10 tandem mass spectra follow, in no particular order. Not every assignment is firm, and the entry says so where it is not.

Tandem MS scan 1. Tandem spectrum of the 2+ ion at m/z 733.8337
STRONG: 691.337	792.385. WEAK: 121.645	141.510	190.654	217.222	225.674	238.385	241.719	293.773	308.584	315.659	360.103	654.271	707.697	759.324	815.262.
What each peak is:
691.34  y7
792.39  y8 +T
360.10  b3 +DDE
Match: DDETTITPSSSGTR, weak, 60%
Measured neutral mass: 1465.653 Da

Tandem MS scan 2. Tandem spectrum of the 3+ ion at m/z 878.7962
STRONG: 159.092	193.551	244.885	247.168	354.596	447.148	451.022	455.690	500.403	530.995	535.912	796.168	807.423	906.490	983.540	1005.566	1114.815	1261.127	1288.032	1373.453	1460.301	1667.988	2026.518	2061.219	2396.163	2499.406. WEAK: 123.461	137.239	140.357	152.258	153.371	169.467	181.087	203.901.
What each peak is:
807.42  y7
906.49  y8 +V
1005.57  y9 +V
983.54  b10
159.09  immonium W
Match: LVVIGGESLDMLESWVVELFGDVK, weak, 60%
Measured neutral mass: 2633.367 Da

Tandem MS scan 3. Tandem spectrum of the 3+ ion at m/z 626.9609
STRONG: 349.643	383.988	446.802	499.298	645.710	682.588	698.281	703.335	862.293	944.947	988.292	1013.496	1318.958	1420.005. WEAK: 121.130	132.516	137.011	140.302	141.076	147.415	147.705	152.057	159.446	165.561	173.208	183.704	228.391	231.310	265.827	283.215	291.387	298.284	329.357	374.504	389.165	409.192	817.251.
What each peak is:
499.30  y4
1013.50  y10
698.28  b8
349.64  b8 2+
389.17  b9-H2O 2+
Match: AGSHSGSNPAPASGSDPINR, weak, 60%
Measured neutral mass: 1877.861 Da

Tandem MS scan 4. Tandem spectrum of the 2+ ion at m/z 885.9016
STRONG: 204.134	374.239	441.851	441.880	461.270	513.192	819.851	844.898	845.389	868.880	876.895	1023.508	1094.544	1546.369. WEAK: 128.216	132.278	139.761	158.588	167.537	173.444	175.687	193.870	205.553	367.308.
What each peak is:
204.13  y2 +GK
374.24  y4 +AV
461.27  y5 +S
1023.51  y10
1094.54  y11 +A
513.19  b5-NH3
876.90  parent-H2O 2+
Match: QSENAM[+15.9949]AYDNAVSAVGK, strong, 90%
Calculated mass: 1769.7890 Da
Cleavages seen: 5 of 16
Measured neutral mass: 1769.789 Da
Residues the ladder does not order: Q1-M6, Y8-V12, A14-V15, G16-K17

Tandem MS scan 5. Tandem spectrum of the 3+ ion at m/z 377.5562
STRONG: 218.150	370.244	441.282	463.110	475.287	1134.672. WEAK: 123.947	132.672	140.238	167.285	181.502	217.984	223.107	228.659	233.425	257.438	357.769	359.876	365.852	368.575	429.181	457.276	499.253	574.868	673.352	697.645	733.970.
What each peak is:
218.15  y2 +AK
475.29  y5 +GTV
370.24  b4
441.28  b5 +A
457.28  y5-H2O
673.35  y7-NH3
Match: KAVAATNGTVAK, strong, 90%
Calculated mass: 1129.6455 Da
Cleavages seen: 4 of 11
Measured neutral mass: 1129.647 Da
Residues the ladder does not order: K1-A4, T6-N7, G8-V10, A11-K12

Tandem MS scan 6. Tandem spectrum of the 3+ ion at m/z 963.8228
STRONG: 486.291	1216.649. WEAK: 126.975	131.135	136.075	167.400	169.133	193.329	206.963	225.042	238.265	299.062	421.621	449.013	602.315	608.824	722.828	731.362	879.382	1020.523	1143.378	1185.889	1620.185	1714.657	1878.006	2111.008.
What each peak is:
486.29  y4
1020.52  y8
1216.65  y10 +PV
608.82  y10 2+
602.32  internal PVYEI
731.36  internal PVYEIE
136.08  immonium Y
Match: EVGIEFMDLYSYLIPVYEIEPLEK, weak, 60%
Measured neutral mass: 2888.447 Da

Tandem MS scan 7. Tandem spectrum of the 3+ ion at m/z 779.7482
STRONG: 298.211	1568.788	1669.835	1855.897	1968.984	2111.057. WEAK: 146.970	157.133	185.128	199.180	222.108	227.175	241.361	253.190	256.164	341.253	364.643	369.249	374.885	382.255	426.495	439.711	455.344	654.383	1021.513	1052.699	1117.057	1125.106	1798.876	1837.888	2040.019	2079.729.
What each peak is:
1568.79  y15
1669.84  y16 +T
1798.88  y17 +E
1855.90  y18 +G
1968.98  y19 +L
2040.02  y20 +A
2111.06  y21 +A
227.18  b2 +LL
298.21  b3 +A
369.25  b4 +A
1837.89  y18-H2O
199.18  a2
341.25  a4
157.13  internal LA-CO
185.13  internal LA
256.16  internal LAA
Match: LLAALGETPAAERPASSTPVEEK, strong, 90%
Calculated mass: 2336.2224 Da
Cleavages seen: 7 of 22
Measured neutral mass: 2336.223 Da
Residues the ladder does not order: P9-K23

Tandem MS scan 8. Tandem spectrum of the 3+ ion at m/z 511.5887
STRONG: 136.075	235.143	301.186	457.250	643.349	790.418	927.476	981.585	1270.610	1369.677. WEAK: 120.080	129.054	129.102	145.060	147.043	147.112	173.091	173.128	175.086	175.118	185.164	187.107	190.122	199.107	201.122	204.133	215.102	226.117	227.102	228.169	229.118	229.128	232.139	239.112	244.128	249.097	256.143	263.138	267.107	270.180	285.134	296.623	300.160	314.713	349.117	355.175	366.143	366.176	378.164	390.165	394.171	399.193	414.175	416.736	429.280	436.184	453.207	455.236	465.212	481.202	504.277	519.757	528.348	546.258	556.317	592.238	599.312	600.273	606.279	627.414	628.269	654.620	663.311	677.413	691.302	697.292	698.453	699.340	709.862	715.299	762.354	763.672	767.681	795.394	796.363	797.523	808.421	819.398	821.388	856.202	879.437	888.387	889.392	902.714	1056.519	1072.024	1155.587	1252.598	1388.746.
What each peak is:
175.12  y1 +R
232.14  y2 +G
457.25  y4 +PQ
229.13  y4 2+
556.32  y5 +V
643.35  y6 +S
790.42  y7 +F
927.48  y8 +H
1056.52  y9 +E
1155.59  y10 +V
1270.61  y11 +D
1369.68  y12 +V
263.14  b2 +YV
378.16  b3 +D
606.28  b5 +VE
455.24  y8-H2O 2+
519.76  y9-H2O 2+
1252.60  y11-H2O
235.14  a2
187.11  internal SV
201.12  internal VE-CO
215.10  internal VD
226.12  internal PQ
229.12  internal VE
239.11  internal EH-CO
249.10  internal EH-H2O
267.11  internal EH
285.13  internal HF
366.18  internal VEH
414.18  internal EHF
481.20  internal DVEH
120.08  immonium F
136.08  immonium Y
Match: YVDVEHFSVPQGR, very strong, 99%
Calculated mass: 1531.7419 Da
Cleavages seen: 11 of 12
Measured neutral mass: 1531.744 Da
Residues the ladder does not order: P10-Q11

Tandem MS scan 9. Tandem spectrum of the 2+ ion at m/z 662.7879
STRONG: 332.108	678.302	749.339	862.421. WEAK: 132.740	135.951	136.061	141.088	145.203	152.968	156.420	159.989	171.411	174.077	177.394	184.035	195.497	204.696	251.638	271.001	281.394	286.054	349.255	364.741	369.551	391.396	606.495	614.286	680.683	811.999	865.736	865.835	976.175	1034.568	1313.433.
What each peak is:
678.30  y7
749.34  y8 +A
862.42  y9 +L
332.11  b3 +DSE
Match: DSEMLASGSQDGK, strong, 90%
Calculated mass: 1323.5613 Da
Cleavages seen: 4 of 12
Measured neutral mass: 1323.561 Da
Residues the ladder does not order: D1-E3, S7-K13

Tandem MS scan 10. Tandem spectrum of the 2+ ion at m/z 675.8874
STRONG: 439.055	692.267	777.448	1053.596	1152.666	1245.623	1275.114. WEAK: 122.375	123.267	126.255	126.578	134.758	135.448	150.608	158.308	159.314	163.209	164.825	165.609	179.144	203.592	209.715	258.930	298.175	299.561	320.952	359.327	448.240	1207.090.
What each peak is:
777.45  y7
1053.60  y9 +LY
1152.67  y10 +V
298.18  b3 +TPV
Match: TPVLYPLSYGLK, strong, 90%
Calculated mass: 1349.7595 Da
Cleavages seen: 3 of 11
Measured neutral mass: 1349.760 Da
Residues the ladder does not order: T1-P2, L4-Y5, P6-K12

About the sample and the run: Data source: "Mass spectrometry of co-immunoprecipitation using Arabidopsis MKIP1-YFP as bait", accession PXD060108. Species of origin: Arabidopsis thaliana. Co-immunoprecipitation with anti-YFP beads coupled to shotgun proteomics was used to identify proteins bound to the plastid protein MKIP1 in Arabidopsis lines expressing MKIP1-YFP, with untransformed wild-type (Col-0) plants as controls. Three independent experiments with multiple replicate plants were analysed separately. The peptides result from digestion with trypsin. Data acquired on Q Exactive. These are deconvoluted peaks, so an ion of higher charge, the precursor included, can appear at its 1+ m/z.